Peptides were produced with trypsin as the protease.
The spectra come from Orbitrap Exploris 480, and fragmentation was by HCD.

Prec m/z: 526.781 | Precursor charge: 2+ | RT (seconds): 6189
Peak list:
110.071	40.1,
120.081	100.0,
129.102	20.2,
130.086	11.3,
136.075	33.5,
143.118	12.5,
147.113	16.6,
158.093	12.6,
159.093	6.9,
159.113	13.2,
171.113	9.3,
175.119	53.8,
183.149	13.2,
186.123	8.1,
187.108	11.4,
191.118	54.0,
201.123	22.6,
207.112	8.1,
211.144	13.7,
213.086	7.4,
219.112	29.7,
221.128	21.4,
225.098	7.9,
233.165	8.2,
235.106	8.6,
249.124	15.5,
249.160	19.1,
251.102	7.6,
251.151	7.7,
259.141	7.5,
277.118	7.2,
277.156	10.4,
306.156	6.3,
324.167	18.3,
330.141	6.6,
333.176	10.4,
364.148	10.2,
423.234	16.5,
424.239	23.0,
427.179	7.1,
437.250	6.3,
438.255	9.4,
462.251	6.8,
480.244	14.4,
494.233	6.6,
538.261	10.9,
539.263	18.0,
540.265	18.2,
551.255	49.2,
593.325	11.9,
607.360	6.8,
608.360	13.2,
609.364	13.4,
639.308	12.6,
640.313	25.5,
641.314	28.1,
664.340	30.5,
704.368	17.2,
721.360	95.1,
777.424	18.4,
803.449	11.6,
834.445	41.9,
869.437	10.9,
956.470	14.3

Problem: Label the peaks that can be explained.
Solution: 120.081 is imm. F; 143.118 is int. IG-CO; 158.093 is y1-NH3; 171.113 is int. IG; 175.119 is y1; 191.118 is a2; 219.112 is b2; 330.141 is y3-NH3; 494.233 is y4; 551.255 is y5; 664.340 is y6; 721.360 is y7; 834.445 is y8

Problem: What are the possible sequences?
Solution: AFIGLGFGDR [firm, 99%]

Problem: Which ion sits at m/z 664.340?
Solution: At m/z 664.340: y6, corresponding to the last 6 residues (LGFGDR), charge 1+.

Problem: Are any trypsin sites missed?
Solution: Zero.

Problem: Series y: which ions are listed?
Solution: y1, y4, y5, y6, y7 and y8.

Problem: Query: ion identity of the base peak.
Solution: The m/z 120.081 peak is imm. F, meaning the immonium ion of phenylalanine.